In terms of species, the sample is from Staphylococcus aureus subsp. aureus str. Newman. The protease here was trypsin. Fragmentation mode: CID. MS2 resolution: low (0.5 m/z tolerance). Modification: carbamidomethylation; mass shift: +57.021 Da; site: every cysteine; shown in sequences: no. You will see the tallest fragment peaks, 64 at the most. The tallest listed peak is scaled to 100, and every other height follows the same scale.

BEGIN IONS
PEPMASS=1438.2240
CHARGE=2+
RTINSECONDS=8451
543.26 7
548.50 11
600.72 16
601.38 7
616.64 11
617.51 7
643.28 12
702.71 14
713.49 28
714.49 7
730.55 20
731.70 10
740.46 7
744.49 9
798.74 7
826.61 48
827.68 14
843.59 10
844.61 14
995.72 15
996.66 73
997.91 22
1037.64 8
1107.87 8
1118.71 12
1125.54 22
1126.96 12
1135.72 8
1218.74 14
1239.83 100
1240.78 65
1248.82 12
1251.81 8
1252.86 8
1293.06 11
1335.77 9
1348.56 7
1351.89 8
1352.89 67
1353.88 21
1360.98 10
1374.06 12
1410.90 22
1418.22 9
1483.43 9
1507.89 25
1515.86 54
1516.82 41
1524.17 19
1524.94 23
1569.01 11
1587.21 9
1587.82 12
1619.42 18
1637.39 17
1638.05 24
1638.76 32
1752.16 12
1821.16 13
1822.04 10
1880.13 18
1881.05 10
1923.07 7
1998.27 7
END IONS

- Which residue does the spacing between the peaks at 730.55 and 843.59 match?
  The two peaks differ by 113.04; this matches leucine or isoleucine (L/I), residue mass 113.08.

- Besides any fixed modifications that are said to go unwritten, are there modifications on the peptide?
  Reportable modification: yes; a heavy SILAC label on R24.

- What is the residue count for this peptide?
  A total of 24 residues.

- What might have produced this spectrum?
  IIFNEIIPDSFAYINEPTQENLER[Label:13C(6)15N(4)] (secure)

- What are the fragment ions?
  {"702.71": "a6+", "713.49": "b6-NH3+", "714.49": "b6-NH3+ isotope", "730.55": "b6+", "731.70": "b6+ isotope", "798.74": "y6+", "826.61": "b7-NH3+", "827.68": "b7-NH3+ isotope", "843.59": "b7+", "996.66": "y8+", "1037.64": "b9-H2O+", "1107.87": "y9-H2O+", "1125.54": "y9+ or b10-NH3+", "1239.83": "y10+", "1240.78": "y10+ isotope", "1251.81": "y21++", "1335.77": "y11-NH3+", "1352.89": "y11+", "1353.88": "y11+ isotope", "1360.98": "b12+", "1515.86": "y12+", "1516.82": "y12+ isotope", "1524.17": "b13+", "1569.01": "y13-H2O+", "1821.16": "y15+", "1822.04": "y15+ isotope", "1880.13": "b16+", "1881.05": "b16+ isotope"}